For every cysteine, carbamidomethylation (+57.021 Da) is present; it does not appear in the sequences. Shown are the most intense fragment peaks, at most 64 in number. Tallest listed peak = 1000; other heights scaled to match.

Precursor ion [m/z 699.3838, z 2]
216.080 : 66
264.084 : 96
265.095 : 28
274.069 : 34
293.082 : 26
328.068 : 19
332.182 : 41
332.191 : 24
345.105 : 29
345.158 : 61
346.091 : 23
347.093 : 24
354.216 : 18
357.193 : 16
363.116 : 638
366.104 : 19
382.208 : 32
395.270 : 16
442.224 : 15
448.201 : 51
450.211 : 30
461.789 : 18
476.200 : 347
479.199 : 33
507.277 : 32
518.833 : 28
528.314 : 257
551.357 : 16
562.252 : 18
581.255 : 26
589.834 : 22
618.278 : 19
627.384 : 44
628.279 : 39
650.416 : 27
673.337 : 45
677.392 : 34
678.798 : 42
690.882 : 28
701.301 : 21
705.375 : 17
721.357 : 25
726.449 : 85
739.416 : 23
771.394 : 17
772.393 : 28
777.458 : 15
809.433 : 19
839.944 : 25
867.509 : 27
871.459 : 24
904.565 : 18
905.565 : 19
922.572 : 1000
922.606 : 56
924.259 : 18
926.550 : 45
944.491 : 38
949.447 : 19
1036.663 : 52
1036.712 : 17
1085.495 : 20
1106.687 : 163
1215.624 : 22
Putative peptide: CMALPVVVPVGQK 99%
Formula: C62H108N16O16S2
Theoretical neutral mass: 1396.7571 Da
Precursor error: -2.9 ppm
Matched intensity: 66%
Bond coverage: 7 of 12
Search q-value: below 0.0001
Organism: Caulobacter vibrioides
Observed mass: 1396.753 Da
Order not fixed by the main ion series: C1-M2, P5-V6, P9-V10, G11-K13
Peaks accounted for: 264.08 = a2, 274.07 = b2-H2O, 332.19 = y3, 345.11 = b3-H2O, 363.12 = b3, 382.21 = int(PVGQ), 461.79 = y9(2+), 476.20 = b4, 528.31 = y5, 627.38 = y6, 726.45 = y7, 771.39 = b7, 922.57 = y9, 1106.69 = y11

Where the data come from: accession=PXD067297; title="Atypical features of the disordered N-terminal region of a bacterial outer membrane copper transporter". The sample originates from Caulobacter vibrioides NA1000. Sample details: strain: NA1000; medium: PYE. Protease for the digest: trypsin. Note that the instrument was timsTOF Pro.